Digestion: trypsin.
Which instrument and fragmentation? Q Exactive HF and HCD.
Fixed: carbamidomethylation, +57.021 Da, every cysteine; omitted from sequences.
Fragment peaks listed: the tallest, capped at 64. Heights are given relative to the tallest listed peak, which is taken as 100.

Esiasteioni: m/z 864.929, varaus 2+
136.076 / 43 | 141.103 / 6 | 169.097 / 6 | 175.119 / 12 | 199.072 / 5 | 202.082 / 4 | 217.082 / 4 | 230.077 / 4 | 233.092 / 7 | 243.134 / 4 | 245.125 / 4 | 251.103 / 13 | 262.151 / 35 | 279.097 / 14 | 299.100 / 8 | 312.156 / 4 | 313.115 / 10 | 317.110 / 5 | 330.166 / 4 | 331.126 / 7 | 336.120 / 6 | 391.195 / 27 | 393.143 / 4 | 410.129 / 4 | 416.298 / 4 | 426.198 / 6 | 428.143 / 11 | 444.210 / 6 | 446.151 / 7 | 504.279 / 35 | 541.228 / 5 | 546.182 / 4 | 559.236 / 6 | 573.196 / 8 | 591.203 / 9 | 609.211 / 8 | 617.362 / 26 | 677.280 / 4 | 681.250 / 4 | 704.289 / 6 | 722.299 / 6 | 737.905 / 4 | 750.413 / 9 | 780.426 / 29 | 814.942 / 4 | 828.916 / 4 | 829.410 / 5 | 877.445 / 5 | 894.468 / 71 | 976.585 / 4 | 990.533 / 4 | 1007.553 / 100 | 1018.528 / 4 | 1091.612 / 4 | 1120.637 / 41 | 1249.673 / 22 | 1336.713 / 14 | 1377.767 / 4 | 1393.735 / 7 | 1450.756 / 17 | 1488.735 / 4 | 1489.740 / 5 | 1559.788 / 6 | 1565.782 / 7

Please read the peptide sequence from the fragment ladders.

At charge 2+, a precursor m/z of 864.929 gives a neutral mass of 1727.843 Da.

Starting from water plus a proton (19.018), the y series reads from the C-terminus:
y1 175.119: +156.101 = R
y2 262.151: +87.032 = S
y3 391.195: +129.044 = E
y4 504.279: +113.084 = L/I
y5 617.362: +113.083 = L/I
y6 780.426: +163.064 = Y
y7 894.468: +114.042 = N
y8 1007.553: +113.085 = L/I
y9 1120.637: +113.084 = L/I
y10 1249.673: +129.036 = E
y11 1336.713: +87.040 = S
y12 1393.735: +57.022 = G
y13 1450.756: +57.021 = G
y14 1565.782: +115.026 = D
From the end of the y ladder to the whole peptide (MH+): 163.07 = Y

With a proton (1.007) as the starting point, the b ladder from the N-terminus reads:
b2 279.097: +278.090 = perhaps D + Y, or F + M, or M + M(+15.99) (order unknown)
b3 336.120: +57.023 = G
b4 393.143: +57.023 = G
b6 609.211: +216.068 = perhaps D + T, or E + S (order unknown)
b7 722.299: +113.088 = L/I

The matched sequence, YDGGSEIINYILESR, has a theoretical mass of 1727.837 Da. The steps do not tell L from I, so the letters chosen there are not shown by the ladders.

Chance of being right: 0.99
Interpreted peaks: 1007.553 = y8; 894.468 = y7; 136.076 = imm Y; 1120.637 = y9; 504.279 = y4; 262.151 = y2; 780.426 = y6; 391.195 = y3; 617.362 = y5; 1249.673 = y10; 1450.756 = y13; 1336.713 = y11; 279.097 = b2; 251.103 = a2; 175.119 = y1; 591.203 = b6-H2O; 609.211 = b6; 331.126 = internal GGSE; 1393.735 = y12; 1565.782 = y14; 336.120 = b3; 704.289 = b7-H2O; 722.299 = b7; 877.445 = y7-NH3; 199.072 = internal SE-H2O; 317.110 = internal DGGS; 245.125 = y2-NH3; 990.533 = y8-NH3; 217.082 = internal SE; 230.077 = internal DGG; 330.166 = internal SEI; 202.082 = internal GGS; 243.134 = internal EI; 393.143 = b4; 312.156 = internal SEI-H2O